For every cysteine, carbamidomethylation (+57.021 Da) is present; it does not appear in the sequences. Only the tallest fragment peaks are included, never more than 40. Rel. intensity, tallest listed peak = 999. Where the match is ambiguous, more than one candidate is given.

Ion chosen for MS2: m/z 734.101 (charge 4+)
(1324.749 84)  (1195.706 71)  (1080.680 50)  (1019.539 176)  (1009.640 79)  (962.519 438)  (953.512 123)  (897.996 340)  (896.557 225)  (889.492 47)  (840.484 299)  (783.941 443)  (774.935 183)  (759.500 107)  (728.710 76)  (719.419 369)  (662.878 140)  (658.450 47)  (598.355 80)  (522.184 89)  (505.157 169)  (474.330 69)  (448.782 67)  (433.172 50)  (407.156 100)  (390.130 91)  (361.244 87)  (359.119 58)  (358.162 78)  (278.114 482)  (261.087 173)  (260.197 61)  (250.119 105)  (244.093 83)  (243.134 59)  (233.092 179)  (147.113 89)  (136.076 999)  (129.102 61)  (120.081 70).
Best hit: FADIYMASLSCLLNYDVHHTFYPR, probability 45%
Labelled peaks:
120.08	Imm-F
136.08	Imm-Y
Probably co-isolated: YNEDLELEDAIHTAILTLK, 3+, precursor 734.38. Ions: y1 147.11, y2 260.20, b2 278.11, y3 361.24, b3 407.16, y4 474.33, b4 522.18, y6 658.45, y7 759.50, y8 896.56, y9 1009.64, y10 1080.68, y11 1195.71, y12 1324.75

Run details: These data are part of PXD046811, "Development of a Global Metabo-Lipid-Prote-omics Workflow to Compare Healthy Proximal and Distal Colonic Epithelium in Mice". The sample was taken from Mus musculus. Recorded for this sample: genotype: wild type; health: healthy. The enzyme used for digestion was trypsin. Fragmentation: HCD; instrument: Q Exactive HF-X.